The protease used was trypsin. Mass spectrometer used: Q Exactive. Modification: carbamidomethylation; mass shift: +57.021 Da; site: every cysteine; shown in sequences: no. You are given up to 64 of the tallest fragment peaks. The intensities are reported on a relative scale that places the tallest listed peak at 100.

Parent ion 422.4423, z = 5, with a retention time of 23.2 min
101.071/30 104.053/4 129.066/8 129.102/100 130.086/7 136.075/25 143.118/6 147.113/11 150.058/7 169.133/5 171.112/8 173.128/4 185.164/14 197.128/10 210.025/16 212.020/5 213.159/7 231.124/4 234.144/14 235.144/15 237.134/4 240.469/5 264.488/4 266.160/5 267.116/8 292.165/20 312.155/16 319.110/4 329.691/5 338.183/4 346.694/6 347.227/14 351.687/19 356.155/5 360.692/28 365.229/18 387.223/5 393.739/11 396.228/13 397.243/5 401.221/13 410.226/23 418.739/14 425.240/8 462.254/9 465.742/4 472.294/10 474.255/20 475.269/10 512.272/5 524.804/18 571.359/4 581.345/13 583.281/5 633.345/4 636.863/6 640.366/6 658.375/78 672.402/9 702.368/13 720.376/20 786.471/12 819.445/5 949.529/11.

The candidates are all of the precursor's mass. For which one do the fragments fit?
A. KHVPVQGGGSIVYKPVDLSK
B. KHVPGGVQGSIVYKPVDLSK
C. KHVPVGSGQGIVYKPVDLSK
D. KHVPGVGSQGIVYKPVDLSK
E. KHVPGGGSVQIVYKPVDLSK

(E)
Matched b and y ion counts: 16 for A, 16 for B, 16 for C, 16 for D and 21 for E.

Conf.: high, 99%
Assigned peaks:
* 101.071 = imm(Q)
* 129.102 = y1-H2O
* 130.086 = y1-NH3
* 136.075 = imm(Y)
* 147.113 = y1
* 169.133 = int. VP-CO
* 185.164 = int. IV-CO
* 197.128 = int. VP
* 213.159 = int. IV
* 234.144 = y2
* 237.134 = int. HV
* 266.160 = b2
* 292.165 = int. YK
* 312.155 = int. PVD
* 329.691 = y6++
* 347.227 = y3
* 351.687 = b8-H2O++
* 356.155 = int. PGGGS
* 360.692 = b8++
* 365.229 = b3
* 387.223 = b12+++
* 393.739 = y7++
* 401.221 = b9-H2O++
* 410.226 = b9++
* 425.240 = int. PVDL
* 462.254 = y4
* 465.742 = b10-NH3++
* 474.255 = b10++
* 475.269 = y8++
* 512.272 = int. PVDLS
* 524.804 = y9++
* 581.345 = y10++
* 633.345 = b7
* 636.863 = y11-NH3++
* 640.366 = y6-H2O
* 658.375 = y6
* 702.368 = b8-H2O
* 720.376 = b8
* 786.471 = y7
* 819.445 = b9
* 949.529 = y8